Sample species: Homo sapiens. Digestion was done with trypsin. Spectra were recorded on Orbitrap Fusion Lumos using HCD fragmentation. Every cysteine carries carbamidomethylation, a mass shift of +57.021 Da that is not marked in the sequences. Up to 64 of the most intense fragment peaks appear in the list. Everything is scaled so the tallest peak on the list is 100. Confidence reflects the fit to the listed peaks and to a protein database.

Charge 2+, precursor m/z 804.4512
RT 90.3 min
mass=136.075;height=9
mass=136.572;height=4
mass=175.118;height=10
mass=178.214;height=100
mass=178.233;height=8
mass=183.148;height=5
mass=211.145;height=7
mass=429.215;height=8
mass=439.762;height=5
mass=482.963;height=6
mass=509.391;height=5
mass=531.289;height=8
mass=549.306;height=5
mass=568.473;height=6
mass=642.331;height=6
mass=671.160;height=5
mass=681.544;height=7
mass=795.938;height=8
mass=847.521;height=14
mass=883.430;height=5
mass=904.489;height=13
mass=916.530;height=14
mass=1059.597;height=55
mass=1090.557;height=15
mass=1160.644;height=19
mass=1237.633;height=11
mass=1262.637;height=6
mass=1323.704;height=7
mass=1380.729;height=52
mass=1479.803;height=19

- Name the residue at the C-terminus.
  R, arginine.

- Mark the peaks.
  1059.597 -> y8; 1380.729 -> y11; 1479.803 -> y12; 1160.644 -> y9; 847.521 -> y6; 175.118 -> y1; 136.075 -> Imm-Y; 531.289 -> b5-H2O; 795.938 -> precursor-NH3++; 1323.704 -> y10; 211.145 -> b2-NH3; 549.306 -> b5

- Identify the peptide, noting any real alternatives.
  KVGYTPDWIFLLR
Conf.: almost certain
Other candidates: none in contention

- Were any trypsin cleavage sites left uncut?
  1 (after K1).

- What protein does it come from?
  Clathrin heavy chain 2 (CLTCL1, P53675), residues 507 to 519 (shared; other genes: 1).

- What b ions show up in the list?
  b5.

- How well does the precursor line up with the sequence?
  theoretical_mz=804.4509; error=+0.4 ppm.